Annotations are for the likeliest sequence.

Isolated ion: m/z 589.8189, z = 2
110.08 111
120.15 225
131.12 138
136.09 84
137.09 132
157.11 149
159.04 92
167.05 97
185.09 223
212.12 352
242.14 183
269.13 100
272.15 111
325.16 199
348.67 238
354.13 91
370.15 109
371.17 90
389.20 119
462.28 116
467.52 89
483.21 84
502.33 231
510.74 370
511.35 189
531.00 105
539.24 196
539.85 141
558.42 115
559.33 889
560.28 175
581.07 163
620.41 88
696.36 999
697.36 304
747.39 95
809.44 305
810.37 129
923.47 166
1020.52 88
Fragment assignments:
- 185.09: y1 +R(+10.01)
- 242.14: y2 +G
- 389.20: y3 +F
- 502.33: y4 +L
- 559.33: y5 +G
- 696.36: y6 +H
- 348.67: y6(2+)
- 809.44: y7 +L
- 923.47: y8 +N
- 462.28: y8(2+)
- 1020.52: y9 +P
- 510.74: y9(2+)
- 539.24: y10(2+) +G
- 159.04: b2 +TG
- 370.15: b4 +PN
- 483.21: b5 +L
- 620.41: b6 +H
- 167.05: y1-H2O
- 131.12: a2
- 581.07: precursor-H2O(2+)
- 110.08: imm(H)
- 120.15: imm(F)
- 560.28: y5 13C
- 697.36: y6 13C
- 810.37: y7 13C
Hits: {"TGPNLHGLFGR(+10.01)": "99%"}
Molecular formula: C46[13C]6H81N13[15N]4O14; Monoisotopic mass: 1177.6232 Da; Matched intensity: 74%; From protein: Cytochrome c (CYCS, P99999); Organism: Homo sapiens

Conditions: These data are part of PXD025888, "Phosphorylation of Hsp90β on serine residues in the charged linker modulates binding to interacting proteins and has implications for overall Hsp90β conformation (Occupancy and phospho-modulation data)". Sample organism: Homo sapiens. Instrument used: Orbitrap Fusion. Fragments were measured at unit resolution, so match them within 0.5 m/z.